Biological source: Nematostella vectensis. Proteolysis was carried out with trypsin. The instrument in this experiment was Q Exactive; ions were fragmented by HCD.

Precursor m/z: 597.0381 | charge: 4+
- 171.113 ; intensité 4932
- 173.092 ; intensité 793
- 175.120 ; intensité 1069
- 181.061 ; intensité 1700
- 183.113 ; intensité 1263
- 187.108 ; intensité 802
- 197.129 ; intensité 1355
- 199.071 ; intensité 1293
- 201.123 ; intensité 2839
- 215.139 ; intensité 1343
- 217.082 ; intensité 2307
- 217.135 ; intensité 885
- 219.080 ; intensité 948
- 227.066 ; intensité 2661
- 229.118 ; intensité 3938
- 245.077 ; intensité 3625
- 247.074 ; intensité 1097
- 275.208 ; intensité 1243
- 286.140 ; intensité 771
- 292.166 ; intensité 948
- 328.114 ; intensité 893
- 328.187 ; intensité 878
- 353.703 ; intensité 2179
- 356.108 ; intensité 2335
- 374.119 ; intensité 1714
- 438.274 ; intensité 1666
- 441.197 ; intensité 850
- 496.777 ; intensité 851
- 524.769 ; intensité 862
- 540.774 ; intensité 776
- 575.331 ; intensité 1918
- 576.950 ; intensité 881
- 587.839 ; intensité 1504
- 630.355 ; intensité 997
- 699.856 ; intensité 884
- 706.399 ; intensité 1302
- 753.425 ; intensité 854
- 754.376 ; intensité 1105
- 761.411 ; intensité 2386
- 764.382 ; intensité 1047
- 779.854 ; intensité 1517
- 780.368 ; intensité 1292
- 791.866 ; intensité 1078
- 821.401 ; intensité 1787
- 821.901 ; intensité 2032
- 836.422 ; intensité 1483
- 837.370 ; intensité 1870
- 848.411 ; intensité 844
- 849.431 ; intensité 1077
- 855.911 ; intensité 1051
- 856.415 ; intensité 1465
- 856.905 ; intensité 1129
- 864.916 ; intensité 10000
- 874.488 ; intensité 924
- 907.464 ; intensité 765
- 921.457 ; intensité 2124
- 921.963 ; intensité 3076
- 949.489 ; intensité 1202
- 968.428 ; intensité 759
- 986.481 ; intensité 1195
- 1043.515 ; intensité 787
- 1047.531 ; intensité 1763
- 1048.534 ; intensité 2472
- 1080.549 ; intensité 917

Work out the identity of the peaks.
171.11	b2
275.21	y2
292.17	y6(3+)
356.11	EDE-18 internal
374.12	EDE internal
438.27	y3
575.33	y4
576.95	y13(3+)
699.86	y10(2+)
761.41	y5
764.38	y11(2+)
821.40	y12(2+)
821.90	y12(2+) M+1
855.91	y13-18(2+)
856.42	y13-17(2+)
864.92	y13(2+)
874.49	y6
921.46	y14(2+)
921.96	y14(2+) M+1

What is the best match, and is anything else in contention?
AVEDEISNEC[Carbamidomethyl]HNLLWHYKK (near certain)

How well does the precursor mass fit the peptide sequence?
Theoretical m/z = 597.0378, thus error = +0.6 ppm.

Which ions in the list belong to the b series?
b2.

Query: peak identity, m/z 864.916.
m/z 864.916 represents y13(2+), namely the last 13 residues (SNECHNLLWHYKK), charge 2+.